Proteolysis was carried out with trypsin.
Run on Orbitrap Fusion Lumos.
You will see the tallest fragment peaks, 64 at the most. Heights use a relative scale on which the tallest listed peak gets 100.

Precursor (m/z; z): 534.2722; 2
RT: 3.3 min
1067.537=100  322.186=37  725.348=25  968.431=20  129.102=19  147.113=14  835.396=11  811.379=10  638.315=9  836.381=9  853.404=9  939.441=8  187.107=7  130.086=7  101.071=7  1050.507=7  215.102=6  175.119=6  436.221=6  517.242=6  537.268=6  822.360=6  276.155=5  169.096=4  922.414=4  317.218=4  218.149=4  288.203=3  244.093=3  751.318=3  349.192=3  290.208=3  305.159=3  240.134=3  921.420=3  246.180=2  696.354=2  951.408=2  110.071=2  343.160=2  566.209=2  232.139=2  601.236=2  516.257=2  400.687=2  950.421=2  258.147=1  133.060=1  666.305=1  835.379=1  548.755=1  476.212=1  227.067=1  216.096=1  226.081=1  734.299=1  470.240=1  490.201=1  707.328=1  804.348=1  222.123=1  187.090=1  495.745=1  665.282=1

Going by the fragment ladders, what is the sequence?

The 2+ precursor at m/z 534.2722 corresponds to a neutral mass of 1066.530 Da.

y ions: C-terminus first, starting mass water plus a proton (19.018):
y1 147.113: +128.095 = K
y2 246.180: +99.067 = V
y3 317.218: +71.038 = A
y ion 696.354: +379.136 = a stretch that the mass alone does not identify
y ion 811.379: +115.025 = D
y ion 939.441: +128.062 = Q
From the last y ion to the intact peptide (MH+): 128.10 = K

b ions in order from the N-terminus, measured from a proton (1.007):
b ion 751.318: +750.311 = a stretch that the mass alone does not identify
b ion 822.360: +71.042 = A
b ion 921.420: +99.060 = V
Interval from the last b ion to the full peptide (MH+ less H2O): 128.11 = K

Partial sequence: KQD[gap 379.136]AVK.

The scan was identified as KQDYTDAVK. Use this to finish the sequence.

379.136 = YTD (calculated 379.138)
Total: 1066.529 Da calculated, 1066.530 Da from the precursor.

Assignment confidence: very strong, 99%
Fragment matches:
147.113	y1 +K
246.180	y2 +V
317.218	y3 +A
696.354	y6 +YTD
811.379	y7 +D
939.441	y8 +Q
751.318	b6
822.360	b7 +A
921.420	b8 +V
129.102	y1-H2O
130.086	y1-NH3
258.147	y5-H2O(2+)
922.414	y8-NH3
240.134	b2-NH3
517.242	b4-H2O
734.299	b6-NH3
804.348	b7-H2O
1067.537	precursor
101.071	immonium Q